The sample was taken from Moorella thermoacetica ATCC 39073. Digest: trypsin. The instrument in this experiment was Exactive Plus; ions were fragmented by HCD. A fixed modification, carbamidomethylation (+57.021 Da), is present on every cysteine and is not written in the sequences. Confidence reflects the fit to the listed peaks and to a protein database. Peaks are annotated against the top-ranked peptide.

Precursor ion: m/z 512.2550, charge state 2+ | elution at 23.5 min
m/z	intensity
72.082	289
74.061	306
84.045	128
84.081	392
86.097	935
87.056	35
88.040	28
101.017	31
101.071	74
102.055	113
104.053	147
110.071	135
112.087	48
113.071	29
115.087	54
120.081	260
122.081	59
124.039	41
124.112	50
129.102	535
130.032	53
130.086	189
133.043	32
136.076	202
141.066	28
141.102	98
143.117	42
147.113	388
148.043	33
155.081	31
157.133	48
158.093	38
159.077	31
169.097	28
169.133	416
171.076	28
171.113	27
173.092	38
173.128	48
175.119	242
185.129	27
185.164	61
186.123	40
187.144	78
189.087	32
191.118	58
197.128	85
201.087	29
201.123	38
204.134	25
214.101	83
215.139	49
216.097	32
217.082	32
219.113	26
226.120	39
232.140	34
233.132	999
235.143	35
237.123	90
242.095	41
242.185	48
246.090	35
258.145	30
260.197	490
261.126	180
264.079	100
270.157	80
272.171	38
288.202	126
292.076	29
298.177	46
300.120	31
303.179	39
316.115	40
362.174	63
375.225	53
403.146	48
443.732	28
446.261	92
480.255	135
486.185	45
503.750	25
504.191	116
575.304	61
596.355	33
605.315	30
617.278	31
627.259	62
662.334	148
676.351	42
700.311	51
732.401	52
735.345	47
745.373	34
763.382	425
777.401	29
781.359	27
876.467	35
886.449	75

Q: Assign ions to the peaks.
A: 147.113 -> y(1); 260.197 -> y(2); 375.225 -> y(3); 446.261 -> y(4); 575.304 -> y(5); 662.334 -> y(6); 763.382 -> y(7); 876.467 -> y(8); 261.126 -> b(2); 362.174 -> b(3); 129.102 -> y(1)-H2O; 130.086 -> y(1)-NH3; 242.185 -> y(2)-H2O; 745.373 -> y(7)-H2O; 197.128 -> b(2)-CH4SO; 298.177 -> b(3)-CH4SO; 700.311 -> b(7)-CH4SO; 233.132 -> a(2); 480.255 -> p-CH4SO++; 316.115 -> internal-EAD; 403.146 -> internal-SEAD; 74.061 -> immonium T; 84.045 -> immonium E-H2O; 84.081 -> immonium K-NH3; 86.097 -> immonium L/I; 88.040 -> immonium D; 102.055 -> immonium E; 104.053 -> immonium M

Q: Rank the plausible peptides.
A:
- M(ox)ITSEADIK	0.99

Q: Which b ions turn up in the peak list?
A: b2 and b3.

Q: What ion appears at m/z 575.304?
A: m/z 575.304 = y(5); the last 5 residues (EADIK), charge 1+.

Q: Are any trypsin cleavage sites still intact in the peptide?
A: None present.